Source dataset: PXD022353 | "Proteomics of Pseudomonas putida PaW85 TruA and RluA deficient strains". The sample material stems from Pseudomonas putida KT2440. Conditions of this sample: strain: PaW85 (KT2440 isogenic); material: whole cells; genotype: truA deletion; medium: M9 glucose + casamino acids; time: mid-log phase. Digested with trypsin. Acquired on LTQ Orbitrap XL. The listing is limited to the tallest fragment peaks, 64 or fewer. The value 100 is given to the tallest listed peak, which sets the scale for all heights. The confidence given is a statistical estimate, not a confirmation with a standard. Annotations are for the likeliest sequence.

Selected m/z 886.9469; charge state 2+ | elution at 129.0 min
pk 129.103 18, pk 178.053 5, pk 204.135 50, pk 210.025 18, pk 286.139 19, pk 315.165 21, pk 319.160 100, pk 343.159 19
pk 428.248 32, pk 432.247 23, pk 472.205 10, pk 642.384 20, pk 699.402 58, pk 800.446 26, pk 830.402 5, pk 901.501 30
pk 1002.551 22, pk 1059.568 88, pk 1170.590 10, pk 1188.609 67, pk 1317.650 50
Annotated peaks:
204.135	y2
319.160	y3
432.247	y4
642.384	y6
699.402	y7
800.446	y8
901.501	y9
1002.551	y10
1059.568	y11
1188.609	y12
1317.650	y13
830.402	y17++
286.139	b3
343.159	b4
129.103	y1-H2O
1170.590	y12-H2O
315.165	a4
Putative peptide: IGN(deam)GLEEGTTTGPLIDGK, probability 0.95
Elemental formula: C75H125N19O30; Theoretical neutral mass: 1771.8840 Da; Error: -2.7 ppm; Backbone bonds with an ion: 14 of 17; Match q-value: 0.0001; Source protein: Glutarate-semialdehyde dehydrogenase (davD, Q88RC0); Order not shown by the fragments: G2-N3, P13-L14, G17-K18